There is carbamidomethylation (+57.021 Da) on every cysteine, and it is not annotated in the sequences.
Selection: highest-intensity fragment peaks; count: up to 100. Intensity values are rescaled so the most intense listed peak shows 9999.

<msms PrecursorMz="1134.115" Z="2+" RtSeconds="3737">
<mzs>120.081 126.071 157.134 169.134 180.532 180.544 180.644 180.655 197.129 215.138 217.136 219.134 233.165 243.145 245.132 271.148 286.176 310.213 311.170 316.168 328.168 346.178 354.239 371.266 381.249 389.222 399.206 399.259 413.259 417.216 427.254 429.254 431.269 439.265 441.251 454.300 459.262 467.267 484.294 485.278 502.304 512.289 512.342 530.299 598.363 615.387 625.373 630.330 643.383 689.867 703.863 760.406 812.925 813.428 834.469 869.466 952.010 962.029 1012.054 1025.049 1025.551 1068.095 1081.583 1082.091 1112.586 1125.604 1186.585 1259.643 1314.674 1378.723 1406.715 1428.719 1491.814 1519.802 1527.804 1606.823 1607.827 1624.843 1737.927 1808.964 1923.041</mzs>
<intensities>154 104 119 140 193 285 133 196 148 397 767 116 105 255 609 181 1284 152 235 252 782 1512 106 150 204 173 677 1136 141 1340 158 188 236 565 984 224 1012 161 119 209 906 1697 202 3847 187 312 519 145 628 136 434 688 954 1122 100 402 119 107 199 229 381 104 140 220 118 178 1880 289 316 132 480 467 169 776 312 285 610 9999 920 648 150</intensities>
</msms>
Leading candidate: MITLAIPVNKPGRFESFFLS, confident, 99%
Elemental formula: C107H167N25O27S; Monoisotopic mass: 2266.2184 Da; Explained intensity: 80%; Bond coverage: 12 of 19; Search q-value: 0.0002; Measured neutral mass: 2266.215 Da; Termini: one end was not made by the enzyme
Fragment matches: 219.134 [y2], 1186.585 [y10], 1314.674 [y11], 1428.719 [y12], 1527.804 [y13], 1624.843 [y14], 812.925 [y14^2+], 1737.927 [y15], 869.466 [y15^2+], 1808.964 [y16], 1012.054 [y18^2+], 245.132 [b2], 346.178 [b3], 459.262 [b4], 530.299 [b5], 643.383 [b6], 834.469 [b15^2+], 1025.049 [b18^2+], 1081.583 [b19^2+], 1606.823 [y14-H2O], 1607.827 [y14-NH3], 328.168 [b3-H2O], 441.251 [b4-H2O], 512.289 [b5-H2O], 625.373 [b6-H2O], 217.136 [a2], 431.269 [a4], 502.304 [a5], 615.387 [a6], 1125.604 [prec-NH3^2+], 169.134 [internal PV-CO], 197.129 [internal PV], 215.138 [internal IT], 243.145 [internal NK], 286.176 [internal TLA], 310.213 [internal IPV], 311.170 [internal PVN], 381.249 [internal AIPV], 399.259 [internal ITLA], 439.265 [internal PVNK], 120.081 [imm(F)], 813.428 [y14^2+ 13C], 1025.551 [b18^2+ 13C], 1082.091 [b19^2+ 13C]

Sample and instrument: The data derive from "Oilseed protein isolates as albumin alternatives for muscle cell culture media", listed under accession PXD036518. Sample details: organism: Glycine max; material: soybean protein isolate; extract: alkaline extraction, acid precipitation, soluble at pH 7.2, ultrafiltration 3 kDa. Protease for the digest: trypsin. The instrument in this experiment was Orbitrap Exploris 480; ions were fragmented by HCD.